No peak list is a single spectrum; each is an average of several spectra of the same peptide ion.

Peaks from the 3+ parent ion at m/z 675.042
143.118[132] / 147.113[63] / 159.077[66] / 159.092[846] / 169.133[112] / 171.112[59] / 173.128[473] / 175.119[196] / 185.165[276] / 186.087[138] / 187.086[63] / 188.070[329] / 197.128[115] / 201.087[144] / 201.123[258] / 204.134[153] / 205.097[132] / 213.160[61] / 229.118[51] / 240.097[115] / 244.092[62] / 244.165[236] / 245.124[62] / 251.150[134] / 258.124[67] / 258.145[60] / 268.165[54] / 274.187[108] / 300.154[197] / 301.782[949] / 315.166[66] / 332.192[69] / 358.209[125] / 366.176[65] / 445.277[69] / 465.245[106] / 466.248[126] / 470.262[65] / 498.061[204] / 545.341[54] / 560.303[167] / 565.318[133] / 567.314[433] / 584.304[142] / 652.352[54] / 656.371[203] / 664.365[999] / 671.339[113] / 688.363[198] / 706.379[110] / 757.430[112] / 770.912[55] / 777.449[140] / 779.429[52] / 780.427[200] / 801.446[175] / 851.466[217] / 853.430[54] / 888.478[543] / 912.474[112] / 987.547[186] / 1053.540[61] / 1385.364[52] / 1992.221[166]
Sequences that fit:
1. SLYTGAILEANLLPPPEPK (confidence 0.99)
Mods: none
Formula: C94H151N21O28
Theoretical neutral mass: 2022.1037 Da
Matched intensity: 29%
Backbone bonds with an ion: 8 of 18
Protein match: Phosphoenolpyruvate carboxylase (ppc, P00864)
Residues: 632-650
Organism: Escherichia coli
Stretches of unproven order: S1-L2, Y3-I7, L8-L12, P16-E17
Peak annotations:
| m/z | ion |
|---|---|
| 147.113 | y(1) |
| 173.128 | a(2) |
| 201.123 | b(2) |
| 244.165 | y(2) |
| 470.262 | y(4) |
| 567.314 | y(5) |
| 664.365 | y(6) |
| 688.363 | b(7)-H2O |
| 706.379 | b(7) |
| 777.449 | y(7) |
| 801.446 | b(8)-H2O |
| 987.547 | y(9)-NH3 |

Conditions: Organism of origin: Escherichia coli. Peptides were fragmented with HCD.